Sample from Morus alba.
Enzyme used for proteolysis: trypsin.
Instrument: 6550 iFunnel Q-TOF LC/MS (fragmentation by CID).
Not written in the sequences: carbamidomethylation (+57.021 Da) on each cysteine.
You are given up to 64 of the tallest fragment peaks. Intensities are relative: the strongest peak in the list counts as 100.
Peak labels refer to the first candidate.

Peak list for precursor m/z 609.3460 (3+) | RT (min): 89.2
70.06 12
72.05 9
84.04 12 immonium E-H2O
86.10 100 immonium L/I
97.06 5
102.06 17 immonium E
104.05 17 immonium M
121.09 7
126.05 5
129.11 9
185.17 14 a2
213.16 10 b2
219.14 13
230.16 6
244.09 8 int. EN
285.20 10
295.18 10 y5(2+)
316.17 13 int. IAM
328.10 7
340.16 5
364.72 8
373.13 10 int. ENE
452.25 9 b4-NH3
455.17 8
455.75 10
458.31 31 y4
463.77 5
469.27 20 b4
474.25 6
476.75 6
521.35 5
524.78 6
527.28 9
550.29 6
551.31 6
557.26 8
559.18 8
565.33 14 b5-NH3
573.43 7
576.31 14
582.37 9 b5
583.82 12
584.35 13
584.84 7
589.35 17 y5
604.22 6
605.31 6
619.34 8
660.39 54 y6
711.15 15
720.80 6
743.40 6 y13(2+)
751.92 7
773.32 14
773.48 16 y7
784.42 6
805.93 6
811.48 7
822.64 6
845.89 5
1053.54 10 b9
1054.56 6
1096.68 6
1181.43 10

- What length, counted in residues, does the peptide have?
  Its length is 16 residues.

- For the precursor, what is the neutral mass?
  M = (m/z − 1.00728) × 3 = 1825.016 Da.

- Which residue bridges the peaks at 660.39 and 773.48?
  Difference 113.09, in line with leucine or isoleucine (L/I) (residue mass 113.08).

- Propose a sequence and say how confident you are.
  VIQQLVENEIAMGILR
Confidence in the match: very strong